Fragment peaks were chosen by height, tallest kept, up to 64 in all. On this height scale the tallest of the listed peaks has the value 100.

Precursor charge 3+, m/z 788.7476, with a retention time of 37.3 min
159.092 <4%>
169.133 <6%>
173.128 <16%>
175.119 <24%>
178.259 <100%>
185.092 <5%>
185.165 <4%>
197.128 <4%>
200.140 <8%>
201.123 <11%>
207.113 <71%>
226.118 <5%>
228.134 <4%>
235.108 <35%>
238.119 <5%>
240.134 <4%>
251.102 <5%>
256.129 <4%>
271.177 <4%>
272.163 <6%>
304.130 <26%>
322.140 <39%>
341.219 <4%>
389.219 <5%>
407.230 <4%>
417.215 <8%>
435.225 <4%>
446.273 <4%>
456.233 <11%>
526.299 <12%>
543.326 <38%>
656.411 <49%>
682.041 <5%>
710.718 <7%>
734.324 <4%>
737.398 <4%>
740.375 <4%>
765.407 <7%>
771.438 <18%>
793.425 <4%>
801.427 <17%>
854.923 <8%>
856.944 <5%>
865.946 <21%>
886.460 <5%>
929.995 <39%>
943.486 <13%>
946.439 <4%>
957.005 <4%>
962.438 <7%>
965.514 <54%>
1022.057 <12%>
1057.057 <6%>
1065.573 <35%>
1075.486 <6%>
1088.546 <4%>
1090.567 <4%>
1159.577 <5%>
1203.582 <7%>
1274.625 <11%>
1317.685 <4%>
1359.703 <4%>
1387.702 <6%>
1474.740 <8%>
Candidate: AYSLAKEQRLNFGDDIPSALR
Confidence in the match: high, 99%
Also possible: n/a
Modifications: none | Calculated mass: 2363.2234 Da | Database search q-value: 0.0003 | Source protein: E3 ubiquitin-protein ligase CHIP (STUB1, Q9UNE7) | Position in protein: 120-140 | Order not shown by the fragments: A1-Y2, L10-F12, S18-L20
Fragment ions: 173.128 int(SL-CO); 175.119 y1; 185.092 int(PS); 200.140 int(AK); 201.123 int(SL); 207.113 a2; 228.134 int(LN); 235.108 b2; 238.119 int(PSA-H2O); 251.102 int(YS); 256.129 int(PSA); 271.177 y2-NH3; 272.163 int(SLA); 304.130 b3-H2O; 322.140 b3; 407.230 a4; 417.215 b4-H2O; 435.225 b4; 446.273 y4; 526.299 y5-NH3; 543.326 y5; 656.411 y6; 710.718 y19^3+; 737.398 y13^2+; 771.438 y7; 801.427 y14^2+; 854.923 b15^2+; 856.944 y15-H2O^2+; 865.946 y15^2+; 886.460 y8; 929.995 y16^2+; 943.486 y9; 957.005 y17-NH3^2+; 965.514 y17^2+; 1022.057 y18^2+; 1057.057 y19-NH3^2+; 1065.573 y19^2+; 1317.685 y12

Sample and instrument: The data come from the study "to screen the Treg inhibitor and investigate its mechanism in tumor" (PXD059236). Material from Homo sapiens was analysed. Sample conditions: strain: HEK293T expressing RUNX1-Clu-Myc; genotype: overexpression of RUNX1-Clu-Myc; treatment: MG132 then Lanatoside C; dose: MG132 5 µM; time: MG132 1 h, then Lanatoside C 6 h. Peptides were generated by digestion with trypsin. The instrument in this experiment was Orbitrap Fusion Lumos; ions were fragmented by HCD.